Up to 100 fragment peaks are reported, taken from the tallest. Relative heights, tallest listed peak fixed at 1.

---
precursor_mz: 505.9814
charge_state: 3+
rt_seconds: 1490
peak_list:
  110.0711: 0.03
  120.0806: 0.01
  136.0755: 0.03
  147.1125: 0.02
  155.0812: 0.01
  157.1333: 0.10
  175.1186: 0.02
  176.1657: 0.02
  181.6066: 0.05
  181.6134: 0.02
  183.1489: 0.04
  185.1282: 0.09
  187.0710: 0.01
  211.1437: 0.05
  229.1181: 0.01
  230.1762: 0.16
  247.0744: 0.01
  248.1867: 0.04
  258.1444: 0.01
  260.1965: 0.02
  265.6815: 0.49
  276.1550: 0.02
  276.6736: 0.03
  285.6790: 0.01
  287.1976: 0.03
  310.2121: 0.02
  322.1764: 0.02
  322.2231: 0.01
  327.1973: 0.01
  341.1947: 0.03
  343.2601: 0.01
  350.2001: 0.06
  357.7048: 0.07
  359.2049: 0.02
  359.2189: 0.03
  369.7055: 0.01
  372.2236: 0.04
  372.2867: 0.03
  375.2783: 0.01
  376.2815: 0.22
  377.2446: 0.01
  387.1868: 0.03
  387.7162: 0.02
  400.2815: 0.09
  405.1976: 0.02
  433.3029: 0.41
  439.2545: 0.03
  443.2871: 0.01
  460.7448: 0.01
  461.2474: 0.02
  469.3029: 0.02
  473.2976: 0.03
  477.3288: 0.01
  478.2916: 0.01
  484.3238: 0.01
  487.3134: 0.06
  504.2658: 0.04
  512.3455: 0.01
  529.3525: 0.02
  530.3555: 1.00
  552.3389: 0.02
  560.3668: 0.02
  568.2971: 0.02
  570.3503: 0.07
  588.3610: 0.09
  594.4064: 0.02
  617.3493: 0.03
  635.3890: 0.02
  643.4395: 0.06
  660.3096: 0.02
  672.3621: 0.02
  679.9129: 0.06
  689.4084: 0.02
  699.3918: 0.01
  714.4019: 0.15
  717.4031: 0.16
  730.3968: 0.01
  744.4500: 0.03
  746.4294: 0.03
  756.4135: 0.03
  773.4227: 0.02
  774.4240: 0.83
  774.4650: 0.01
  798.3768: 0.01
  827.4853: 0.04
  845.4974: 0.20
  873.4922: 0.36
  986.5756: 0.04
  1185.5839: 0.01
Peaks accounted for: 376.28 (y1), 433.30 (y2), 530.36 (y3), 265.68 (y3²⁺), 643.44 (y4), 322.22 (y4²⁺), 287.20 (b1), 400.28 (b2), 487.31 (b3), 588.36 (b4), 717.40 (b5), 774.42 (b6), 873.49 (b7), 986.58 (b8), 512.35 (y3-H2O), 469.30 (b3-H2O), 570.35 (b4-H2O), 699.39 (b5-H2O), 756.41 (b6-H2O), 372.29 (a2), 560.37 (a4), 689.41 (a5), 746.43 (a6), 845.50 (a7), 155.08 (internal PG), 187.07 (internal EG)
Interpretation: (+229.16)-GISTEGVLPGK(+229.16)
Estimated confidence: 99%
Modifications: a TMT 6/10/11-plex tag on the N-terminus and a TMT 6/10/11-plex tag on K11
Formula: C62[13C]8H120N14[15N]2O20
Monoisotopic mass: 1514.9074 Da
Cleavages seen: 10 of 10
Taxon: Escherichia coli
Precursor neutral mass: 1514.922 Da

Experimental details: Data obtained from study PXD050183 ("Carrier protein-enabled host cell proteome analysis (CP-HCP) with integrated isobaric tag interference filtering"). Sample source (organism): Escherichia coli. Experimental condition: strain: DH5-alpha; material: cell lysate digest; medium: LB broth. Proteolytic enzyme: trypsin. Spectra from Orbitrap Fusion, fragmentation method HCD.